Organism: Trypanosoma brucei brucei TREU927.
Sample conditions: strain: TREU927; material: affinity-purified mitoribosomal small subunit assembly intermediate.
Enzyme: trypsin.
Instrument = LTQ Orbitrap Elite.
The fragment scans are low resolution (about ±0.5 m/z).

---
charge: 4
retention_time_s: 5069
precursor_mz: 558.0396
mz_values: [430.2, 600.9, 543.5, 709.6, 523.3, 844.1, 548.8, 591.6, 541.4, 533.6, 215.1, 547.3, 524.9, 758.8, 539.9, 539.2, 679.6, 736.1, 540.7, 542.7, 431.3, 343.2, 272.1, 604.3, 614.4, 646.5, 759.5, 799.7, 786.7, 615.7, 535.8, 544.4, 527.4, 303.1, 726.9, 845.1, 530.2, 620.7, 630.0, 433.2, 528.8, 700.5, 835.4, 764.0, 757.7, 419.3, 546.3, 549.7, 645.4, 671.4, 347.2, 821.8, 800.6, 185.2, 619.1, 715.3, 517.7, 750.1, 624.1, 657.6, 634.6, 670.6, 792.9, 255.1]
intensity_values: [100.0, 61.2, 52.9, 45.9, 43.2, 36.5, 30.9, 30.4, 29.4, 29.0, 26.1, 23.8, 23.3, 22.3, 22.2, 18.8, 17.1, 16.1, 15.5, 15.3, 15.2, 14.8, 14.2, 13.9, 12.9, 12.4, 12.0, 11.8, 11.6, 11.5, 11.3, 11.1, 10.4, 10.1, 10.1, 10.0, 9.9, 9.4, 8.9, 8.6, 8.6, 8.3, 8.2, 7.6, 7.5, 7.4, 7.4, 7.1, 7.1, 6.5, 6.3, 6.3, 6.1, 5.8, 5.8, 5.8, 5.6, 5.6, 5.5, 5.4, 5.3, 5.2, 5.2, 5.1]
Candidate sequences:
#1 RFDLNLLQDTIFTAISAPR and a calcium ion in place of two protons (+37.947 Da), position not fixed by the fragments, 0.90
Source protein: Mitochondrial processing peptidase alpha subunit, putative (Tb11.02.1480, Q386B6); Protein's organism: Trypanosoma brucei; Measured neutral mass: 2228.129 Da
Marked peaks: y2-NH3 (255.1); y2 (272.1); y3 (343.2); b3 (419.3); y4 (430.2); y4 13C (431.3); y6 (614.4); y12^2 (679.6); y7 (715.3); y13^2 (736.1); b6 (759.5); y14^2 (792.9); b14^2 (844.1)